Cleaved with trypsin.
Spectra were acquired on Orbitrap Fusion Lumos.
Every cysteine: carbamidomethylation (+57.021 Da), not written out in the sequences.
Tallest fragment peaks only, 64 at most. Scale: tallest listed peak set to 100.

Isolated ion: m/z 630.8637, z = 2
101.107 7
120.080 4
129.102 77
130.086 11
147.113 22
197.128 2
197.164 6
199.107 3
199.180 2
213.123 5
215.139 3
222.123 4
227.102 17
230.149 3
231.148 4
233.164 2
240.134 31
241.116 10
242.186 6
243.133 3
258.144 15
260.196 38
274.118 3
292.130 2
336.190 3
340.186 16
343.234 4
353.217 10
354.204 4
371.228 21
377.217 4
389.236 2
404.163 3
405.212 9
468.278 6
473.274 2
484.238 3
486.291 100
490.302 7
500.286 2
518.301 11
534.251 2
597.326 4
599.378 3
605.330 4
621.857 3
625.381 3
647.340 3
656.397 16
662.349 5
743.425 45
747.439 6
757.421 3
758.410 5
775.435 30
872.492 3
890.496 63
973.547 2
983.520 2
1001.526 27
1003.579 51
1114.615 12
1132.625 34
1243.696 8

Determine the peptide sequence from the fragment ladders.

Taking the precursor at m/z 630.8637 with its charge of 2+, we get a neutral mass of 1259.713 Da.

y ladder, starting at 19.018 for water plus a proton, read from the C-terminus:
y1 147.113: +128.095 = K
y2 260.196: +113.083 = L/I
y3 389.236: +129.040 = E
y4 486.291: +97.055 = P
y5 599.378: +113.087 = L/I
y6 656.397: +57.019 = G
y7 743.425: +87.028 = S
y8 890.496: +147.071 = F
y9 1003.579: +113.083 = L/I
y10 1132.625: +129.046 = E
The whole peptide (MH+) lies 128.10 above the last y ion, matching K

b series, read from the N-terminus, beginning at a proton (1.007):
b2 258.144: +257.137 = a gap consistent with E + K, or R + T
b3 371.228: +113.084 = L/I
b4 518.301: +147.073 = F
b5 605.330: +87.029 = S
b6 662.349: +57.019 = G
b7 775.435: +113.086 = L/I
b8 872.492: +97.057 = P
b9 1001.526: +129.034 = E
b10 1114.615: +113.089 = L/I
MH+ minus water minus the last b ion: 128.09 = K

The matching sequence is KEIFSGLPELK, which has a calculated mass of 1259.713 Da. Note that the steps do not separate L from I.

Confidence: firm
Marked peaks:
- y1, 147.113
- y2, 260.196
- y3, 389.236
- y4, 486.291
- y5, 599.378
- y6, 656.397
- y7, 743.425
- y8, 890.496
- y9, 1003.579
- y10, 1132.625
- b2, 258.144
- b3, 371.228
- b4, 518.301
- b5, 605.330
- b6, 662.349
- b7, 775.435
- b8, 872.492
- b9, 1001.526
- b10, 1114.615
- y1-18, 129.102
- y1-17, 130.086
- y2-18, 242.186
- y4-18, 468.278
- b2-18, 240.134
- b2-17, 241.116
- b3-18, 353.217
- b3-17, 354.204
- b4-18, 500.286
- b7-18, 757.421
- b7-17, 758.410
- b9-18, 983.520
- a1, 101.107
- a2, 230.149
- a3, 343.234
- a4, 490.302
- a7, 747.439
- precursor-18(2+), 621.857
- int(PE-28), 199.107
- int(EI-28), 215.139
- int(PE), 227.102
- int(EI), 243.133
- int(FSG-18), 274.118
- int(FSG), 292.130
- int(LPE), 340.186
- int(IFSG), 405.212
- imm. F, 120.080